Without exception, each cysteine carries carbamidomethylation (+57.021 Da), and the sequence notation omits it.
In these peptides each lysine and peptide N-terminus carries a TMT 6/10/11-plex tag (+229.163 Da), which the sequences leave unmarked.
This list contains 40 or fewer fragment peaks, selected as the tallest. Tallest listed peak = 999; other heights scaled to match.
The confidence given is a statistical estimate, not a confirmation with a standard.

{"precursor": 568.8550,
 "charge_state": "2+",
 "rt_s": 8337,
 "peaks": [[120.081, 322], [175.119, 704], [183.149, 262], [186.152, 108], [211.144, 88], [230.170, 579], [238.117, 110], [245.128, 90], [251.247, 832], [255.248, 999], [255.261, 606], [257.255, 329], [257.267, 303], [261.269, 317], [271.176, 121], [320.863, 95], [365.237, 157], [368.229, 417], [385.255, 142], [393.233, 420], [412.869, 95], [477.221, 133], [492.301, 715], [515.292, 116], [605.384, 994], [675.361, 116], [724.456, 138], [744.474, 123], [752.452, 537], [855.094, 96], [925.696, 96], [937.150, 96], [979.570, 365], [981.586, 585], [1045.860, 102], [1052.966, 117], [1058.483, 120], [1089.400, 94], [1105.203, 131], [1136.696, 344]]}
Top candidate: YVLFPLR (prob. 0.95)
Mods: only the fixed ones; Theoretical neutral mass: 1135.6957 Da; Precursor mass error: -0.2 ppm; Measured neutral mass: 1135.695 Da; Order not fixed by the main ion series: P5-L6
Explained peaks: 120.081: F immonium, 175.119: y1, 230.170: whole tag, 271.176: y2-NH3, 365.237: a1, 368.229: y3-NH3, 385.255: y3, 393.233: b1, 492.301: b2, 515.292: y4-NH3, 605.384: b3, 724.456: a4, 744.474: y6, 752.452: b4, 1136.696: prec

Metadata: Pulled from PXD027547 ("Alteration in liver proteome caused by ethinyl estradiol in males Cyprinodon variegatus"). Sample origin: Cyprinodon variegatus. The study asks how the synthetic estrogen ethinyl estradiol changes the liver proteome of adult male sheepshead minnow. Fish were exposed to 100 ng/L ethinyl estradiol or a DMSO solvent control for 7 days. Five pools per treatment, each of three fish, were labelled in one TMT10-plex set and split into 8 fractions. The sample: run type: fraction series; material: liver; sex: male; TMT mix: 5 ethinyl estradiol 100 ng/L pools and 5 solvent control (DMSO) pools; time: 7 days exposure. Protease for the digest: trypsin. The data come from LTQ Orbitrap Elite.